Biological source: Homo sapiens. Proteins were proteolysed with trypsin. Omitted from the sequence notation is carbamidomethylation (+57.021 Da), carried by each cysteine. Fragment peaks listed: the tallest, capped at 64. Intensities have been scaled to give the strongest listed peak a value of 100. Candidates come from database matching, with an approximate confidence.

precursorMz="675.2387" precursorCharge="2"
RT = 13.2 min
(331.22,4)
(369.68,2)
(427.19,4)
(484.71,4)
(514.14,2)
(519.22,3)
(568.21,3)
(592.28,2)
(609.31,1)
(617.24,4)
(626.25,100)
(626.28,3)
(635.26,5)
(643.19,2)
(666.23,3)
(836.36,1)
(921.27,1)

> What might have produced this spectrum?
1) [+42.0106]-GDS[+79.9663]DDEYDRR (secure, 99%)

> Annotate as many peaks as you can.
| m/z | ion |
|---|---|
| 331.22 | y2 |
| 609.31 | y4 |
| 369.68 | y5²⁺ |
| 427.19 | y6²⁺ |
| 484.71 | y7²⁺ |
| 568.21 | y8²⁺ |
| 592.28 | y4-NH3 |
| 836.36 | y6-NH3 |
| 519.22 | y8-H3PO4²⁺ |
| 514.14 | b5-H3PO4 |
| 643.19 | b6-H3PO4 |
| 921.27 | b8-H3PO4 |
| 626.25 | prec-H3PO4²⁺ |
| 666.23 | prec-H2O²⁺ |